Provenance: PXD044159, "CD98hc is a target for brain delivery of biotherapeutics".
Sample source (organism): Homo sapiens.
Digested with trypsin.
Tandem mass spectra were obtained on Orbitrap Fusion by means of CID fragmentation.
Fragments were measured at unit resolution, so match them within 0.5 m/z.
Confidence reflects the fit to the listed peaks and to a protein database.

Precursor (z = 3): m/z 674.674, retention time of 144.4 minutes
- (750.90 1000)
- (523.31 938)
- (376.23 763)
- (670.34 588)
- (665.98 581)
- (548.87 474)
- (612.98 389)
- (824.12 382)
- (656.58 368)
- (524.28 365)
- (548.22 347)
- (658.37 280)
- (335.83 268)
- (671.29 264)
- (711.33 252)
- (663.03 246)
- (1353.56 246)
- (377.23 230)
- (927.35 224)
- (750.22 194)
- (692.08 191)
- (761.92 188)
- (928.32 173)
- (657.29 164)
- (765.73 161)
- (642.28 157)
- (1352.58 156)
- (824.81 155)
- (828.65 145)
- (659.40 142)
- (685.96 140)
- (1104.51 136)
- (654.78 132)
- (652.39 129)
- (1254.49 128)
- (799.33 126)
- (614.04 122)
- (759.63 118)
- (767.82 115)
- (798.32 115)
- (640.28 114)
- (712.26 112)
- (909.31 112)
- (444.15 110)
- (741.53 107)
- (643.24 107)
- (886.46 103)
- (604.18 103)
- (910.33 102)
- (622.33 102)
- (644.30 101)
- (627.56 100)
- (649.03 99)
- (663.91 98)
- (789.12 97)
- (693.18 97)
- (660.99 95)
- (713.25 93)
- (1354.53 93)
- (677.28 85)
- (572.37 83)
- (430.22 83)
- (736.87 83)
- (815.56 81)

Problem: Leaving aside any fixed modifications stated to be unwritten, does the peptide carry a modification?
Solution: Yes; a TMT 6/10/11-plex tag on K15.

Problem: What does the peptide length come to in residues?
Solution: The peptide is 15 residues long.

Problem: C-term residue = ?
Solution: The residue is lysine (K).

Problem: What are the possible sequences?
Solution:
1) EVYTFASEPNDVFFK(tmt) [very high, 99%]

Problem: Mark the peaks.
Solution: y2 (523.31), y1 (376.23), y3 (670.34), y8²⁺ (612.98), b14²⁺ (824.12), y9²⁺ (656.58), y2 M+1 (524.28), y7²⁺ (548.22), y3²⁺ (335.83), y3 M+1 (671.29), b6 (711.33), y1 M+1 (377.23), b8 (927.35), b13²⁺ (750.22), y10²⁺ (692.08), b12 (1352.58), y3-H2O (652.39), b7 (798.32), b5 (640.28), b6 M+1 (712.26), b8-H2O (909.31), b13-H2O²⁺ (741.53), b5-H2O (622.33), b11²⁺ (627.56), b12²⁺ (677.28)